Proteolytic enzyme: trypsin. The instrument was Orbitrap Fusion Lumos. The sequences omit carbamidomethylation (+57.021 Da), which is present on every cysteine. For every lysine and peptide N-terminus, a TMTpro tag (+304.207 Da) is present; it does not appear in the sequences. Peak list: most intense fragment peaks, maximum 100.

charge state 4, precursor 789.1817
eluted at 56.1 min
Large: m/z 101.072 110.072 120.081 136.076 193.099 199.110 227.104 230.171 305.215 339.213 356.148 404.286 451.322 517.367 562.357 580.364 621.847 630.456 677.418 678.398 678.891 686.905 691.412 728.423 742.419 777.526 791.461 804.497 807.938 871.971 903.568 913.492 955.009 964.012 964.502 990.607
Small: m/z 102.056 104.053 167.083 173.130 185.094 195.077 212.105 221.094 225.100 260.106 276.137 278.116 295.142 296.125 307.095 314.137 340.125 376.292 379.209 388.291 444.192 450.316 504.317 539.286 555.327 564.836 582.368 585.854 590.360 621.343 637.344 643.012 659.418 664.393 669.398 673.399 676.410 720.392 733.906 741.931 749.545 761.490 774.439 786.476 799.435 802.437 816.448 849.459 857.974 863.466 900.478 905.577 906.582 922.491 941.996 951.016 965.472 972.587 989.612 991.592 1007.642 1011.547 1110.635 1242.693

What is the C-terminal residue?
That is lysine (K).

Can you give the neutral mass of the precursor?
It is 3152.698 Da, since (m/z − 1.00728) × 4 gives that value.

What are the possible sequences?
* VWTIVSHDLQMQTTVVGYNPEK (very strong, 99%)

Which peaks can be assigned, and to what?
451.322  y1
580.364  y2
677.418  y3
339.213  y3++
791.461  y4
1011.547  y6
404.286  b1
590.360  b2
691.412  b3
804.497  b4
903.568  b5
990.607  b6
1242.693  b8
621.847  b8++
742.419  b10++
807.938  b11++
871.971  b12++
922.491  b13++
562.357  y2-H2O
774.439  y4-NH3
673.399  b3-H2O
972.587  b6-H2O
555.327  b7-H2O++
733.906  b10-NH3++
799.435  b11-NH3++
913.492  b13-H2O++
964.012  b14-H2O++
964.502  b14-NH3++
376.292  a1
193.099  internal GY-CO
199.110  internal PE-CO
212.105  internal NP
221.094  internal GY
225.100  internal SH
227.104  internal PE
260.106  internal QM
278.116  internal YN
340.125  internal SHD
101.072  immonium Q
102.056  immonium E
104.053  immonium M
110.072  immonium H
136.076  immonium Y
305.215  intact tag